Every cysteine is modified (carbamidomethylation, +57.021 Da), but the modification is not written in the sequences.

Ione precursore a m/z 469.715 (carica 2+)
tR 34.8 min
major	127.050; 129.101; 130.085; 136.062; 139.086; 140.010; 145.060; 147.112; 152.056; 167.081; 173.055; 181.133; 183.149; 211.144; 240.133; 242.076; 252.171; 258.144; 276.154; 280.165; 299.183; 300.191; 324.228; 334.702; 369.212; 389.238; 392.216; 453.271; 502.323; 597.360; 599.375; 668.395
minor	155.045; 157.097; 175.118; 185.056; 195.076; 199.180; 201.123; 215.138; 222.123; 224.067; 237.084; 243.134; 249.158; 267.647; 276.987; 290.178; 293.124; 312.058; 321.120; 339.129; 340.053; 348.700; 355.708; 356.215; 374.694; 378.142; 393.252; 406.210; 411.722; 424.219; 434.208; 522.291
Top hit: GDS[Phospho]PIIEK
Confidence: confident, 99%
PTMs: phosphorylation on S3; Elemental formula: C37H64N9O17P; Taxon: Mus musculus; Observed mass: 937.415 Da; Order not fixed by the main ion series: G1-D2
Annotation: 129.101 y1-H2O, 130.085 y1-NH3, 145.060 a2, 147.112 y1, 155.045 b2-H2O, 173.055 b2, 183.149 internal PI-CO, 211.144 internal PI, 215.138 internal IE-CO, 242.076 b3-H3PO4, 243.134 internal IE, 258.144 y2-H2O, 276.154 y2, 300.191 y5^2+, 312.058 a3, 324.228 internal PII, 334.702 y6-H3PO4^2+, 339.129 b4-H3PO4, 340.053 b3, 356.215 internal IIE, 378.142 internal S[Phospho]PI, 389.238 y3, 392.216 y7-H3PO4^2+, 453.271 internal PIIE, 502.323 y4, 599.375 y5, 668.395 y6-H3PO4

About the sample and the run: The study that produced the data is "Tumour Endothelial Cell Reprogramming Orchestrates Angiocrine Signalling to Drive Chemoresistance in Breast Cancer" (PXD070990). Organism: Mus musculus. Experimental condition: strain: MMTV-PyMT tumour-derived cancer cells; material: cultured tumour epithelial cells; time: 2 days; extract: phosphopeptides (TiO2 enrichment). The peptides come from proteins digested with trypsin. What were the spectra measured on? Q Exactive.